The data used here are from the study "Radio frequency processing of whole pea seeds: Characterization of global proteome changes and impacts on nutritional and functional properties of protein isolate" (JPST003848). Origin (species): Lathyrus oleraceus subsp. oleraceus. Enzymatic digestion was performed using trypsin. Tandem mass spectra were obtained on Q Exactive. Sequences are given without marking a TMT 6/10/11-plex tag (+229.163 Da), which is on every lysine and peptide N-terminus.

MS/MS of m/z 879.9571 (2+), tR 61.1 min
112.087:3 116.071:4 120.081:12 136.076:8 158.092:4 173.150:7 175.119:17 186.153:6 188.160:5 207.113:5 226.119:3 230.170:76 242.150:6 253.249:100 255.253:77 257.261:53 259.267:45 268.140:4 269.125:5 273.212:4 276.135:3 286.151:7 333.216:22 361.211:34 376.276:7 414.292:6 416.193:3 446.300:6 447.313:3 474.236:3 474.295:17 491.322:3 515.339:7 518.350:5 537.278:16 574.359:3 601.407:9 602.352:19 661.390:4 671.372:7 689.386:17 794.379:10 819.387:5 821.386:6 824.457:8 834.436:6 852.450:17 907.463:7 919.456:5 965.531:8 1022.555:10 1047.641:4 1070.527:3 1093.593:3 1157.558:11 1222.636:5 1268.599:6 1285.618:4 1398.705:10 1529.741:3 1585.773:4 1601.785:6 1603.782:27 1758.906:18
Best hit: MLQSYLGAESFQR
Certainty: confident
PTMs: only the fixed ones
Formula: C75[13C]4H124N19[15N]O23S
Error: +1.3 ppm
Intensity explained: 49%
Order taken from the database: S10-Q12
Assignments:
mz,ion
112.087,imm(R-NH3)
120.081,imm(F)
136.076,imm(Y)
158.092,y(1)-NH3
175.119,y(1)
230.170,tag ion
242.150,LGA internal
286.151,y(2)-NH3
333.216,a(1)
361.211,b(1)
446.300,a(2)
474.295,b(2)
537.278,y(4)
574.359,a(3)
602.352,b(3)
661.390,a(4)
671.372,b(4)-H2O
689.386,b(4)
794.379,y(7)
824.457,a(5)
834.436,b(5)-H2O
852.450,b(5)
907.463,y(8)
965.531,b(6)
1022.555,b(7)
1070.527,y(9)
1093.593,b(8)
1157.558,y(10)
1222.636,b(9)
1268.599,y(11)-NH3
1285.618,y(11)
1398.705,y(12)
1758.906,precursor